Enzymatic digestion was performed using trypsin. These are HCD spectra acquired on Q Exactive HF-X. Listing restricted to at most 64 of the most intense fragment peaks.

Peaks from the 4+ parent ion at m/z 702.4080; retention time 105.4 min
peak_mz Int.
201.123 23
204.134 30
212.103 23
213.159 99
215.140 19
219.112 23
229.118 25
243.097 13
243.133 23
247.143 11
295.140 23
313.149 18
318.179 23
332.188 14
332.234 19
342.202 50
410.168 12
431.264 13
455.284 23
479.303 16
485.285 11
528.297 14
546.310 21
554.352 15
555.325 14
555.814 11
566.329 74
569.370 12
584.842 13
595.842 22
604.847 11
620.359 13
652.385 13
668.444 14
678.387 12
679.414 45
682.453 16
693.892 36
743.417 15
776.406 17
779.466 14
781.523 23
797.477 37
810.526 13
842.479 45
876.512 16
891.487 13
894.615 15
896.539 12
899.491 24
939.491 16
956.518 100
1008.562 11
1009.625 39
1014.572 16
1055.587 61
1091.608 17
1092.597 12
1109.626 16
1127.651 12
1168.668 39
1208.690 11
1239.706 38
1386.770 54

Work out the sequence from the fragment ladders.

The uncharged mass of the precursor at m/z 702.4080 (4+) is 2805.603 Da.

y fragments, read from the C-terminus, starting with one water and one proton (19.018):
y2 204.134: +185.116 = possibly G + K
y3 332.234: +128.100 = K
y4 479.303: +147.069 = F
y5 566.329: +87.026 = S
y6 679.414: +113.085 = L/I
y7 842.479: +163.065 = Y
y8 956.518: +114.039 = N
y9 1055.587: +99.069 = V
y10 1168.668: +113.081 = L/I
y11 1239.706: +71.038 = A
y12 1386.770: +147.064 = F
The whole peptide (MH+) lies 1419.84 above the last y ion, matching a gap that this step does not resolve

In the b series, reading runs from the N-terminus and begins at a proton (1.007):
b2 213.159: +212.152 = possibly L/I + V
b3 342.202: +129.043 = E
b4 455.284: +113.082 = L/I
b5 554.352: +99.068 = V
b6 682.453: +128.101 = K
b7 781.523: +99.070 = V
b8 894.615: +113.092 = L/I
b9 1009.625: +115.010 = D

Joining the ladders at b 1009.625 and y 1386.770: 411.22 = a gap that this step does not resolve

What the steps support is <212.152>ELVKVLD<411.22>FALVNYLSFK<185.116>; they leave the rest open. L = Leu or Ile.

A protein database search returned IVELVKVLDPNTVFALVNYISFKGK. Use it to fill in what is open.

- IV: calculated 212.152, observed 212.152
- PNTV: calculated 411.212, observed 411.22
- GK: calculated 185.116, observed 185.116
The peptide's calculated mass is 2805.604 Da.

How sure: 0.99
Peak identities: 956.518 [y8], 213.159 [b2], 566.329 [y5], 1055.587 [y9], 1386.770 [y12], 342.202 [b3], 842.479 [y7], 679.414 [y6], 1009.625 [b9], 1168.668 [y10], 1239.706 [y11], 693.892 [y12++], 204.134 [y2], 229.118 [int(VE)], 899.491 [y16++], 455.284 [b4], 781.523 [b7], 201.123 [int(TV)], 243.133 [int(EL)], 219.112 [int(FA)], 295.140 [int(PNT-H2O)], 212.103 [int(PN)], 318.179 [int(VFA)], 332.234 [y3], 215.140 [int(EL-CO)], 313.149 [int(PNT)], 876.512 [b16++], 939.491 [y8-NH3], 682.453 [b6], 479.303 [y4], 743.417 [y13++], 894.615 [b8], 554.352 [b5], 528.297 [y9++], 620.359 [y11++], 584.842 [y10++], 431.264 [int(VFAL)], 652.385 [b12-H2O++], 247.143 [int(VF)]